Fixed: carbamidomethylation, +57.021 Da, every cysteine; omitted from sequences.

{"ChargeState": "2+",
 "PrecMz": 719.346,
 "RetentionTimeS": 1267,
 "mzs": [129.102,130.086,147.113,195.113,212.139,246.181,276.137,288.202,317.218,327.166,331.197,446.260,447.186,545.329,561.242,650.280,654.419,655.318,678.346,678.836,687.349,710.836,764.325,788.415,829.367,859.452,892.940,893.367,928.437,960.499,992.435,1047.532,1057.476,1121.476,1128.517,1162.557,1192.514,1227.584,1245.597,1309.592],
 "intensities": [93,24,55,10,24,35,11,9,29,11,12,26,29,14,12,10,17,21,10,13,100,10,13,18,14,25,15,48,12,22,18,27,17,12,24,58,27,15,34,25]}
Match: KM(+15.99)DSTANEVEAVK
Estimated confidence: 99%
Modifications: oxidation on M2 | Elemental formula: C58H100N16O24S | Monoisotopic mass: 1436.6817 Da | Protein: Protein disulfide-isomerase (P4HB, P07237) | Protein positions: 424-436 | Species: Homo sapiens
Marked peaks: 129.102 [y1-H2O], 130.086 [y1-NH3], 147.113 [y1], 212.139 [b2-CH4SO], 246.181 [y2], 276.137 [b2], 317.218 [y3], 327.166 [b3-CH4SO], 446.260 [y4], 447.186 [b8²⁺], 545.329 [y5], 561.242 [b10²⁺], 650.280 [b6], 687.349 [p-CH4SO²⁺], 710.836 [p-NH3²⁺], 764.325 [b7], 788.415 [y7], 829.367 [b8-CH4SO], 859.452 [y8], 893.367 [b8], 928.437 [b9-CH4SO], 960.499 [y9], 992.435 [b9], 1047.532 [y10], 1057.476 [b10-CH4SO], 1121.476 [b10], 1128.517 [b11-CH4SO], 1162.557 [y11], 1192.514 [b11], 1227.584 [b12-CH4SO], 1245.597 [y12-CH4SO], 1309.592 [y12]

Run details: The analysed material came from Homo sapiens. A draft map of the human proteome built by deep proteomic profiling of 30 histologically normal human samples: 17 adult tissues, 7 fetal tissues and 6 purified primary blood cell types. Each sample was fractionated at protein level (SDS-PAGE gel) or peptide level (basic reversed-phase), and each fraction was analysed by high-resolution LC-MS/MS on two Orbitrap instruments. Experimental condition: clinical group: histologically normal; time: fetal; material: gut; extract: basic reversed-phase peptide fractionation; method: basic reversed-phase fractionation, LTQ Orbitrap Elite; fraction: 07. Fragmentation | HCD.